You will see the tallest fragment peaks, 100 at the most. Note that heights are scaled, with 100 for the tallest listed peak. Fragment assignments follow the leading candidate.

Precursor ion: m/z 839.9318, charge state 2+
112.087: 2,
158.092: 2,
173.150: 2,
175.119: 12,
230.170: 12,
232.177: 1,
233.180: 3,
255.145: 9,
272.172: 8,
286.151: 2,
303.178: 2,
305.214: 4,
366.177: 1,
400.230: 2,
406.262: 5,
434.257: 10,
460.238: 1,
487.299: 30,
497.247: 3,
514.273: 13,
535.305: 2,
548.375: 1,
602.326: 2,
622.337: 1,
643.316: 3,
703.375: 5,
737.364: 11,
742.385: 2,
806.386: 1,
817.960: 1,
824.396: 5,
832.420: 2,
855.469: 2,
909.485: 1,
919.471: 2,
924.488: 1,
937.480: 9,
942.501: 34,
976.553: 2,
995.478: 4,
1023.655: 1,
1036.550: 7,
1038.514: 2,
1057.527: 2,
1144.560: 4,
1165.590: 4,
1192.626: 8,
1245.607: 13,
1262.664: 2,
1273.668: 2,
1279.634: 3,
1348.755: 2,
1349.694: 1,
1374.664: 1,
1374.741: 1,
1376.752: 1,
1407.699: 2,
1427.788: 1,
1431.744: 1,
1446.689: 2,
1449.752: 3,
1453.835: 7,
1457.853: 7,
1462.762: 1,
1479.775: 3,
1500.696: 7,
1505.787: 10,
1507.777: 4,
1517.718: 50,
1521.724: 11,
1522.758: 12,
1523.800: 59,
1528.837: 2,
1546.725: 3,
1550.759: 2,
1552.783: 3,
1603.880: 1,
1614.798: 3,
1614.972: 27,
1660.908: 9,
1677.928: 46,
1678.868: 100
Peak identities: 942.501: y8, 514.273: y4, 1245.607: y11, 175.119: y1, 737.364: b4, 434.257: b1, 255.145: y2-NH3, 937.480: b6, 272.172: y2, 1036.550: b7, 824.396: b5, 406.262: a1, 1165.590: b8, 1144.560: y10, 305.214: cleaved tag, 497.247: y4-NH3, 643.316: y5, 1279.634: b9, 535.305: b2, 742.385: y6, 1057.527: y9, 855.469: y7, 400.230: y3, 1407.699: b10, 112.087: immonium R-NH3, 158.092: y1-NH3, 919.471: b6-H2O, 806.386: b5-H2O, 909.485: a6, 622.337: b3, 924.488: y8-H2O
Putative IDs:
- [+304.2071]-ETSDSLVENQPR (0.99)
Error: -0.2 ppm | Matched intensity: 28% | Protein: Supervillin isoform X1 (SVIL, A0A9F5IXR4) | Taxon: Python bivittatus | Order not shown by the fragments: none

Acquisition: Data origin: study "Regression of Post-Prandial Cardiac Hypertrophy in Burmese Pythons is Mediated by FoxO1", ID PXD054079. The specimen is from Python bivittatus. Conditions of this sample: material: heart ventricle tissue; mixed: pooled feeding timepoints (TMT multiplex). Digestion: trypsin. The instrument used was Q Exactive HF-X. The software merged each recognised isotope cluster into one peak at charge 1.